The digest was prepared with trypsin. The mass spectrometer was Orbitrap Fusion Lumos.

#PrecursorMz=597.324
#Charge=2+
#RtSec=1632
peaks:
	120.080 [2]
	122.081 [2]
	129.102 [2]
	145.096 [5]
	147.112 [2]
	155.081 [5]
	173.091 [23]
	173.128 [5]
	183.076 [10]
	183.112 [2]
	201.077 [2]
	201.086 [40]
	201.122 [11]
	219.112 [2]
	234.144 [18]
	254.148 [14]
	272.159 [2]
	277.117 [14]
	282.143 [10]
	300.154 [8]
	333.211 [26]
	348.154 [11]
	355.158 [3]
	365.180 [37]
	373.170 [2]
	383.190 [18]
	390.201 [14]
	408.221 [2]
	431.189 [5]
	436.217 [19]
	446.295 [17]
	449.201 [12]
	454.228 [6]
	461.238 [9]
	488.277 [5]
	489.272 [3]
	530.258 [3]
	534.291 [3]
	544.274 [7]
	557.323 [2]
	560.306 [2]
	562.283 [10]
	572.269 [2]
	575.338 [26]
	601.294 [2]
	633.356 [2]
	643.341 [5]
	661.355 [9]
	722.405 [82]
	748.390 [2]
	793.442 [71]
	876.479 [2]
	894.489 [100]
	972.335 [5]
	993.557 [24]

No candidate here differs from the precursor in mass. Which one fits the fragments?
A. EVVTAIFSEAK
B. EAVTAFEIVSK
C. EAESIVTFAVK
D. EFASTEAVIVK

EAVTAFEIVSK, candidate B. For the b and y ions, the match counts are 1 for A, 11 for B, 3 for C and 3 for D.

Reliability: 99%
Identified fragments:
894.489  y8
722.405  y6
793.442  y7
201.086  b2
333.211  y3
575.338  y5
993.557  y9
173.091  a2
383.190  b4-H2O
234.144  y2
446.295  y4
277.117  internal FE
390.201  internal FEI
449.201  internal TAFE
201.122  internal VT
348.154  internal AFE
183.076  b2-H2O
282.143  b3-H2O
461.238  internal AFEI
300.154  b3
454.228  b5-H2O
488.277  y9-H2O(2+)
173.128  internal VT-CO
876.479  y8-H2O
120.080  imm(F)
272.159  a3
183.112  internal VT-H2O
219.112  internal AF
129.102  y1-H2O
147.112  y1
601.294  b6-H2O
557.323  y5-H2O